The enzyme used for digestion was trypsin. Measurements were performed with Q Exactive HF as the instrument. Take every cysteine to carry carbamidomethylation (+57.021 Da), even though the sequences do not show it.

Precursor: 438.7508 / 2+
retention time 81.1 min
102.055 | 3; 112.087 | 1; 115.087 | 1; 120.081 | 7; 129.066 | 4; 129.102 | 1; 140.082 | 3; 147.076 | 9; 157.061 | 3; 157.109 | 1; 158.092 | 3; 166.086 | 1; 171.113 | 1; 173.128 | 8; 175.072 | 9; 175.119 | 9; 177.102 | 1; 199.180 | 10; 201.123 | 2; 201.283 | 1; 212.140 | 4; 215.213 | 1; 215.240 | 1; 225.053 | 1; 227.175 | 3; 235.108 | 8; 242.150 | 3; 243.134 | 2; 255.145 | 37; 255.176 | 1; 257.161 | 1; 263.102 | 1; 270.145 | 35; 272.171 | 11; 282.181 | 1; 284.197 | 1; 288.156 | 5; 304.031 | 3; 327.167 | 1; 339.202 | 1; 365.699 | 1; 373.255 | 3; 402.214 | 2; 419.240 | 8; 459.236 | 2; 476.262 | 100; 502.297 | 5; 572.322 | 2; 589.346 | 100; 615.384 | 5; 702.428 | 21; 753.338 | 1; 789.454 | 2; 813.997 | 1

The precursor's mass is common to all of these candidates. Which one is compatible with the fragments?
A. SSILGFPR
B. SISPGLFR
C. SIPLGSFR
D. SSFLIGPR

Answer: A

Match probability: 0.99
Peak assignments:
112.087	immonium R-NH3
120.081	immonium F
147.076	a2
157.061	b2-H2O
157.109	y1-H2O
158.092	y1-NH3
171.113	internal LG
173.128	internal SI-CO
175.072	b2
175.119	y1
199.180	internal IL-CO
201.123	internal SI
227.175	internal IL
255.145	y2-NH3
270.145	b3-H2O
272.171	y2
284.197	internal ILG
288.156	b3
402.214	y3-NH3
419.240	y3
459.236	y4-NH3
476.262	y4
572.322	y5-NH3
589.346	y5
702.428	y6
789.454	y7